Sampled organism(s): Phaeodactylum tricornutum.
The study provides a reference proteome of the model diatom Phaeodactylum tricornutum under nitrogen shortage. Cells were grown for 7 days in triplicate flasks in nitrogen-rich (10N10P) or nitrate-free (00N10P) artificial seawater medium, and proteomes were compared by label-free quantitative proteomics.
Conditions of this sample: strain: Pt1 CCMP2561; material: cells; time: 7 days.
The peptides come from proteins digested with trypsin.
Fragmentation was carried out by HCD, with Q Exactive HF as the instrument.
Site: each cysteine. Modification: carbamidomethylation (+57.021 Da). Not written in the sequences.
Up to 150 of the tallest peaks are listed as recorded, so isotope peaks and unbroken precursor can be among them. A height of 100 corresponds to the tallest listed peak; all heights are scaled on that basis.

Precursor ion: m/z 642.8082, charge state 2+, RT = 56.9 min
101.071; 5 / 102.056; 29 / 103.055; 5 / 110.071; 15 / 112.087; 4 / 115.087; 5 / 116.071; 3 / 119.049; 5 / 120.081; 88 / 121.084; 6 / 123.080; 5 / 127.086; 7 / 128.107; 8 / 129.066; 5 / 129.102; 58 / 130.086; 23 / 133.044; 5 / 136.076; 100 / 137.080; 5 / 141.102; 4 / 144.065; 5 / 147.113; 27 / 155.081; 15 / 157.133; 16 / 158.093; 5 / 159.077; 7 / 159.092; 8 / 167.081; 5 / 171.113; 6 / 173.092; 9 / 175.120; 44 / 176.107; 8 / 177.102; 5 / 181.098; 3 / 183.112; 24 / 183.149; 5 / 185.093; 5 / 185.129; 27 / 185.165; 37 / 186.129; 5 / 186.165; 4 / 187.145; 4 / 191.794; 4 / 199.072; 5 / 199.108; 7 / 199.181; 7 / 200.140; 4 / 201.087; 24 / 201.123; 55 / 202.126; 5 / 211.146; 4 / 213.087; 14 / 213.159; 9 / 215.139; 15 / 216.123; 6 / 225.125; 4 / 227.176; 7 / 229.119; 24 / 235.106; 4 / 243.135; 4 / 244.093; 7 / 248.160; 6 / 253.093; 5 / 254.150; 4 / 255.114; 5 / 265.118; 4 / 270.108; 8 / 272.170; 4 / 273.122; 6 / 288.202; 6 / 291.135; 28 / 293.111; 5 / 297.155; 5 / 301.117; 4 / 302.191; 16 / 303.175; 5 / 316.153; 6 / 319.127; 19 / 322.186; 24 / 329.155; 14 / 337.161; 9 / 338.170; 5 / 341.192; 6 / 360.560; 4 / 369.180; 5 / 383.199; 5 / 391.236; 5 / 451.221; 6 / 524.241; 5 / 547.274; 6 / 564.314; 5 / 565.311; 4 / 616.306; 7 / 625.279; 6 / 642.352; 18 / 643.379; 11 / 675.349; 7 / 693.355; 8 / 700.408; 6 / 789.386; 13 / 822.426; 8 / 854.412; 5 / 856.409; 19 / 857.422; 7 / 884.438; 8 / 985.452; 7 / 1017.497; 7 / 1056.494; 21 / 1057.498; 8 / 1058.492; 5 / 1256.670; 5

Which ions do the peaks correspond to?
- 175.120: y1
- 322.186: y2
- 451.221: y3
- 564.314: y4
- 693.355: y5
- 856.409: y6
- 985.452: y7
- 1056.494: y8
- 229.119: b2
- 158.093: y1-17
- 675.349: y5-18
- 338.170: y5-18^2
- 102.056: a1
- 201.123: a2
- 112.087: R-17 immonium
- 120.081: F immonium
- 136.076: Y immonium
- 121.084: F immonium 13C
- 137.080: Y immonium 13C
- 202.126: a2 13C
- 1057.498: y8 13C
- 1058.492: y8 13C2

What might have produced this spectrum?
EVAEYEIEFR
Match confidence: near certain

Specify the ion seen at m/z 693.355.
The peak at m/z 693.355 is y5: the last 5 residues (EIEFR), charge 1+.

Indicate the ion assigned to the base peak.
At m/z 136.076 the ion is Y immonium, which denotes the immonium ion of tyrosine.

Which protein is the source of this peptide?
Cux N-terminal domain-containing protein (PTTT1_LOCUS44005, A0A8J9X8Q2), residues 207 to 216.